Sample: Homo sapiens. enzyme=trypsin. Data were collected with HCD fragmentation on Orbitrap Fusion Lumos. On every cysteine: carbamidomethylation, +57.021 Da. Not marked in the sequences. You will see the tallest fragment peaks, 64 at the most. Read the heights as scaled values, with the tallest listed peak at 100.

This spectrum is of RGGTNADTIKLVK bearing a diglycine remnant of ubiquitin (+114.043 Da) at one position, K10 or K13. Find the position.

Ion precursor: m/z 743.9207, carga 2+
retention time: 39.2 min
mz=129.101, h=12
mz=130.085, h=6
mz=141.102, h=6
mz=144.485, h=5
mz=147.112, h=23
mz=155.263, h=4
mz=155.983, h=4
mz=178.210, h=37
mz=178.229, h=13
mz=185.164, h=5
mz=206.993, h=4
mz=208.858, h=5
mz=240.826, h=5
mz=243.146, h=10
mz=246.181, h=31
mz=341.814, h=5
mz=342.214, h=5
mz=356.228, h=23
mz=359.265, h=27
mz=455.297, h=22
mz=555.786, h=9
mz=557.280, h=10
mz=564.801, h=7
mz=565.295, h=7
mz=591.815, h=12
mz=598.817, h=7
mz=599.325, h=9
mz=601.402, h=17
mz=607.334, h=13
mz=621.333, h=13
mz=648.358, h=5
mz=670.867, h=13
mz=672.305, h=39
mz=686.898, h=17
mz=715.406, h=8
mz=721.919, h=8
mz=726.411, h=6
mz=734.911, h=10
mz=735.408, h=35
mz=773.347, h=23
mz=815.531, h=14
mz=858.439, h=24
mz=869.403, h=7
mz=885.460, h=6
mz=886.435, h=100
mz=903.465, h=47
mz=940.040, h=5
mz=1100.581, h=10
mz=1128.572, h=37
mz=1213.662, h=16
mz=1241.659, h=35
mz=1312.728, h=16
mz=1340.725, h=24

Ion evidence (y2 at 246.181, b10 at 1128.572 and b11 at 1241.659) fits K10, not K13. With the modification at K10, the peptide reads RGGTNADTIK[GG]LVK.

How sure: 99%
Peak identities: {"129.101": "y1-H2O", "130.085": "y1-NH3", "147.112": "y1", "246.181": "y2", "356.228": "internal-IK[GG]", "359.265": "y3", "455.297": "internal-K[GG]LV", "555.786": "b10-H2O^2", "557.280": "b6", "601.402": "y4", "621.333": "b11^2", "670.867": "b12^2", "672.305": "b7", "734.911": "prec-H2O^2", "735.408": "prec-NH3^2", "773.347": "b8", "815.531": "y6", "858.439": "a9", "869.403": "b9-NH3", "886.435": "b9", "1100.581": "a10", "1128.572": "b10", "1213.662": "a11", "1241.659": "b11", "1312.728": "y12-H2O", "1340.725": "b12"}